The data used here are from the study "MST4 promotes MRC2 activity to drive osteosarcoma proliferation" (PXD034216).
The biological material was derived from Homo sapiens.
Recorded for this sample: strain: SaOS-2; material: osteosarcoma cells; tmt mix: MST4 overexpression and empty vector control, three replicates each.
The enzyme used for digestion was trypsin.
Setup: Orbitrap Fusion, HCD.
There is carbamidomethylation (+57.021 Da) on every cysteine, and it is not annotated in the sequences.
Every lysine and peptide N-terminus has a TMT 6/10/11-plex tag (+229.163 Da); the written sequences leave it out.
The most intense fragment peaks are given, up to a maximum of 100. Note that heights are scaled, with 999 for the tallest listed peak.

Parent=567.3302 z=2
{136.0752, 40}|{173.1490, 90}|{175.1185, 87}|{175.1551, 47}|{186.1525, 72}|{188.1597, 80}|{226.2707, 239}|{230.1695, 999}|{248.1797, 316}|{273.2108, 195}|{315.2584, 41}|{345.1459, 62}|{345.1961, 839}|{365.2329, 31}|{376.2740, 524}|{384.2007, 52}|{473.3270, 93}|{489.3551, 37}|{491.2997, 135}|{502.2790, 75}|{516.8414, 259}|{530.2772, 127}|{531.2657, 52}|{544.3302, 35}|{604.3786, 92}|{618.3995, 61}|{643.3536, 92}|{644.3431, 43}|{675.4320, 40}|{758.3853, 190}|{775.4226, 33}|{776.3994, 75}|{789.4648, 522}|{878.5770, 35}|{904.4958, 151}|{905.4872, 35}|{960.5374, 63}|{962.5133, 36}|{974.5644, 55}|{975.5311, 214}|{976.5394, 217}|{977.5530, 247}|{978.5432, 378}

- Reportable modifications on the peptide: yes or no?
  Nope.

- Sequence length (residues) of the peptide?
  The peptide has 7 residues.

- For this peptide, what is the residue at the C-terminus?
  K, lysine.

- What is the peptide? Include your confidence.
  DGGADLK, good

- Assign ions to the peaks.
  230.1695 tag ion | 345.1961 b1 | 376.2740 y1 | 384.2007 b2-H2O | 489.3551 y2 | 502.2790 a4 | 530.2772 b4 | 604.3786 y3 | 675.4320 y4 | 758.3853 b6 | 789.4648 y6

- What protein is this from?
  Zinc finger translocation-associated protein (ZFTA, C9JLR9), residues 665 to 671.